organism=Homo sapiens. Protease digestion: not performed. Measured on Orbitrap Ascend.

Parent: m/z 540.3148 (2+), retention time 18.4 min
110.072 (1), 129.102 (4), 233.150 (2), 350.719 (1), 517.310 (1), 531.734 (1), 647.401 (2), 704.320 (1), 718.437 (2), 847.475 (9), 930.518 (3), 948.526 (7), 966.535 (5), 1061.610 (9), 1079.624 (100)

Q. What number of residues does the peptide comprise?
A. Peptide length = 9 residues.

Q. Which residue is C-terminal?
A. L/I, leucine or isoleucine.

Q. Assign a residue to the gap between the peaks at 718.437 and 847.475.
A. Gap of 129.038 observed, consistent with residue mass 129.043 for glutamate (E).

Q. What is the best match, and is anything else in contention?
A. RKYAKAETL
Probability correct: 99%

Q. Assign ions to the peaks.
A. 233.150: y(2), 350.719: b(6)-H2O 2+, 647.401: b(5), 718.437: b(6), 847.475: b(7), 930.518: b(8)-H2O, 948.526: b(8), 1079.624: precursor

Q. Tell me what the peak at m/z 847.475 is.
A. Peak at m/z 847.475, assigned b(7): the first 7 residues (RKYAKAE), charge 1+.

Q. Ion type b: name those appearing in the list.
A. b5, b6, b7 and b8.